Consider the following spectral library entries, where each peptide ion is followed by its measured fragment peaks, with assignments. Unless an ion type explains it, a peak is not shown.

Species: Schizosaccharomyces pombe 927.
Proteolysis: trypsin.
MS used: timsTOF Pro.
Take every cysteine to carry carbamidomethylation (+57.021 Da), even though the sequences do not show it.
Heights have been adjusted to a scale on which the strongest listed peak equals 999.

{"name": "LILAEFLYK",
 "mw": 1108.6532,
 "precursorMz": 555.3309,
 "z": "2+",
 "mz_array": [199.181, 310.178, 348.154, 423.257, 427.256, 433.249, 461.242, 546.325, 570.330, 699.372, 770.411, 883.492, 979.543, 996.572],
 "intensity_array": [72, 218, 218, 52, 66, 48, 332, 125, 175, 385, 524, 999, 51, 55],
 "assignment": ["a2", "y2", "int. AEF", "y3", "int. ILAE", "y7-H2O²⁺", "int. LAEF", "prec-H2O²⁺", "y4", "y5", "y6", "y7", "y8-NH3", "y8"]}
Reliability: secure

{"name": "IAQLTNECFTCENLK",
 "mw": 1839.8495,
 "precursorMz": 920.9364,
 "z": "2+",
 "mz_array": [313.184, 357.213, 414.237, 426.271, 485.268, 509.302, 527.321, 663.313, 770.402, 819.866, 911.420, 1071.450, 1415.604, 1727.785],
 "intensity_array": [999, 367, 175, 417, 156, 139, 839, 673, 256, 147, 344, 328, 233, 626],
 "assignment": ["b3", "y3-NH3", "int. AQLT", "b4", "y4-H2O", "b5-H2O", "b5", "y5", "b7", "y13-H2O²⁺", "y7", "y8", "y11", "y14"]}
Reliability: secure